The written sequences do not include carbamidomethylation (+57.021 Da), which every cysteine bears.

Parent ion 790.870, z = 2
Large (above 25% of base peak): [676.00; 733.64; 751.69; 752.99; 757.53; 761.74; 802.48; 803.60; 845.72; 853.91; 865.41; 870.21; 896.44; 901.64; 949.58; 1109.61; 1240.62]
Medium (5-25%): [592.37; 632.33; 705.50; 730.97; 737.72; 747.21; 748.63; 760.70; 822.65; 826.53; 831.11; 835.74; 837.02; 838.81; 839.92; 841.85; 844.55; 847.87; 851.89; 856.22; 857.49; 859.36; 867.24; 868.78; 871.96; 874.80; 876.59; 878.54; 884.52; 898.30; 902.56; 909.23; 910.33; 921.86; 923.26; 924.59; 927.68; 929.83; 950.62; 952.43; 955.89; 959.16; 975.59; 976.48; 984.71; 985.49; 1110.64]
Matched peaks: 592.37 is y(5)+, 705.50 is y(6)+, 802.48 is y(7)+, 949.58 is y(8)+, 1109.61 is y(9)+, 1240.62 is y(10)+, 733.64 is y(12)++, 632.33 is b(5)+, 859.36 is b(7)-NH3+, 803.60 is y(7)+ isotope, 950.62 is y(8)+ isotope, 1110.64 is y(9)+ isotope
Suggested sequence: DPQMCFPIFAAQR - secure
Matched intensity: 26% | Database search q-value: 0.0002 | Protein's organism: Schizosaccharomyces pombe

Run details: The sample under study is from Schizosaccharomyces pombe OY26. The study compares proteases alternative to trypsin (elastase, AspN, GluC, chymotrypsin, proteinase K), alone or in sequential digestion with trypsin, for protein identification and sequence coverage in fission yeast whole cell lysates. The runs deposited here are replicate digests of one lysate with AspN or GluC. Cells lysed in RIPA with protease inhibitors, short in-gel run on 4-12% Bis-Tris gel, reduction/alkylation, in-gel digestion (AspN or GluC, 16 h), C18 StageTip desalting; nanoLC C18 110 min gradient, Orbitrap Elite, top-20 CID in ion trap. Sample details: strain: oy26; material: whole cell lysate; extract: in-gel digest with AspN. Peptides were generated by digestion with Asp-N. The spectra come from LTQ Orbitrap Elite, and fragmentation was by CID. The fragment scans are low resolution (about ±0.5 m/z).